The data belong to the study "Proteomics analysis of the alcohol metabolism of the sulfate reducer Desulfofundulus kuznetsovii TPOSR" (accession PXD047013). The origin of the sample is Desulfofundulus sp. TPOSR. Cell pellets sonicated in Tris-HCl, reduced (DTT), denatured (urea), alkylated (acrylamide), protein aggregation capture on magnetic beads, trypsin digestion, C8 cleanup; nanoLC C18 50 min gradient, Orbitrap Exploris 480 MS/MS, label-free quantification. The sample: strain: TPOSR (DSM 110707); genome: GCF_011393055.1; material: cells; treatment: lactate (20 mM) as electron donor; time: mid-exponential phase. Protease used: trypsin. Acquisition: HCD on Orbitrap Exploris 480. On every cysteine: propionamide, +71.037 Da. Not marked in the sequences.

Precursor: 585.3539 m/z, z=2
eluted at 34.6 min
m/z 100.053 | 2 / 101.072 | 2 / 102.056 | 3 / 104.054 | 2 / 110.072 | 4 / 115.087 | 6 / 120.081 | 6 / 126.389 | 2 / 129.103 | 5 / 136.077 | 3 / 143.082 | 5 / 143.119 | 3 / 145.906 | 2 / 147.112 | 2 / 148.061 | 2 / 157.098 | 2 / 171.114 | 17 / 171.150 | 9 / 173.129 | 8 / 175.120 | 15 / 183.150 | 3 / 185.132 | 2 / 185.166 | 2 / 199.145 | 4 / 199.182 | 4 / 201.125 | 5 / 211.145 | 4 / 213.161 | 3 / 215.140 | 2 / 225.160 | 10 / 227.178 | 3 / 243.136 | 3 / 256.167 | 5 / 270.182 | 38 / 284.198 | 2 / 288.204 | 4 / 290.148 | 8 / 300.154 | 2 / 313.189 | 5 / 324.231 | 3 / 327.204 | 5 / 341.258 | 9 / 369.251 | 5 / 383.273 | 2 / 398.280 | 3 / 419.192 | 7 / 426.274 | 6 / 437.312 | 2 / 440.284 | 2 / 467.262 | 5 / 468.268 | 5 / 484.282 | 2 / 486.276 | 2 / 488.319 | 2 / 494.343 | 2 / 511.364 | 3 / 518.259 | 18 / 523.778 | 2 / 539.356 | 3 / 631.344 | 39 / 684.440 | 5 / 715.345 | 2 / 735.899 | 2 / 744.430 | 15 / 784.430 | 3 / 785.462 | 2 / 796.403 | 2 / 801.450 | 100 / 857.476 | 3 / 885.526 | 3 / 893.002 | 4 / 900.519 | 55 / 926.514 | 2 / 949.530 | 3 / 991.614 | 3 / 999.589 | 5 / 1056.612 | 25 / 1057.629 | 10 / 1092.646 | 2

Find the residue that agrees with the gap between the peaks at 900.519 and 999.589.
The gap comes to 99.070. The residue that fits is valine (V), residue mass 99.068.

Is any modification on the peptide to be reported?
No, none to report.

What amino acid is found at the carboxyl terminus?
R, that is, arginine.

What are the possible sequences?
IGVVGILVEDR (confidence 0.99)

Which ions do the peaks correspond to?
{"y7": 801.450, "y8": 900.519, "y5": 631.344, "b3": 270.182, "y10": 1056.612, "y4": 518.259, "b2": 171.114, "y1": 175.120, "y6": 744.430, "a4": 341.258, "int VV-CO": 171.150, "y2": 290.148, "y3": 419.192, "b5": 426.274, "int GV-CO": 129.103, "y9": 999.589, "int GVV": 256.167, "int GVVG": 313.189, "b4": 369.251, "int IL-CO": 199.182, "int VV": 199.145, "b6": 539.356, "a5": 398.280, "immonium E": 102.056, "a2": 143.119, "a6": 511.364, "int IL": 227.178, "int LV": 213.161, "y7-NH3": 784.430, "int GIL": 284.198, "int LV-CO": 185.166, "int GV": 157.098}

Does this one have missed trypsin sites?
None.